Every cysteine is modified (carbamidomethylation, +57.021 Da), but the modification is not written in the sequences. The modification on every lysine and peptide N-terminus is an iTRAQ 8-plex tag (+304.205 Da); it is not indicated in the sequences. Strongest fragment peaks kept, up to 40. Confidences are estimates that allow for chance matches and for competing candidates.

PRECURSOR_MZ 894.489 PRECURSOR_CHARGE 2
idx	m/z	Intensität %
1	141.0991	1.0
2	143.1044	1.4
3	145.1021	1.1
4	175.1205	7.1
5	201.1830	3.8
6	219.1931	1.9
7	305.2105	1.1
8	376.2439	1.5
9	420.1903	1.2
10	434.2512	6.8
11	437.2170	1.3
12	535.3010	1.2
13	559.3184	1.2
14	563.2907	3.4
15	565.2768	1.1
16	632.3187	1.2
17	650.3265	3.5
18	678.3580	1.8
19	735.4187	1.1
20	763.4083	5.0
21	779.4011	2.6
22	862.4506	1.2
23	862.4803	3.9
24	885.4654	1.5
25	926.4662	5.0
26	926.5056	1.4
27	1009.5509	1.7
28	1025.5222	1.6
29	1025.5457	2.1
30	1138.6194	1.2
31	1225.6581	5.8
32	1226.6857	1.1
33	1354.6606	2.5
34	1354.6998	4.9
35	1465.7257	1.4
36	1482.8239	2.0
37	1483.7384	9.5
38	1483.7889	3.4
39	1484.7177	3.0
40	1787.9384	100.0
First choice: EESLVFTLQFDR
Chance of being right: 99%
Mods: only the fixed ones; Formula: C74[13C]7H126N19[15N]O25; Backbone bonds with an ion: 10 of 11; Precursor neutral mass: 1786.963 Da; Residues the ladder does not order: F10-D11
Fragment assignments: parent = 1787.9384 | y_1 = 175.1205 | b_1 = 434.2512 | y_10 = 1225.6581 | y_7 = 926.4662 | b_4 = 763.4083 | y_11 = 1354.6998 | b_5 = 862.4803 | b_3 = 650.3265 | b_2 = 563.2907 | y_6 = 779.4011 | y_8 = 1025.5457 | y_5 = 678.3580 | b_6 = 1009.5509 | parent-H2O(2+) = 885.4654 | y_3 = 437.2170 | y_9 = 1138.6194 | y_3-NH3 = 420.1903 | b_3-H2O = 632.3187 | a_2 = 535.3010 | y_4 = 565.2768 | cleaved tag = 305.2105 | a_4 = 735.4187

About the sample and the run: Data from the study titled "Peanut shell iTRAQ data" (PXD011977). The sample was prepared from Arachis hypogaea. The sample: run type: fraction series; material: shell; extract: high-pH reversed-phase peptide fraction; itraq channels: mixed treatment conditions. Proteolytic enzyme: trypsin. MS used: TripleTOF 5600.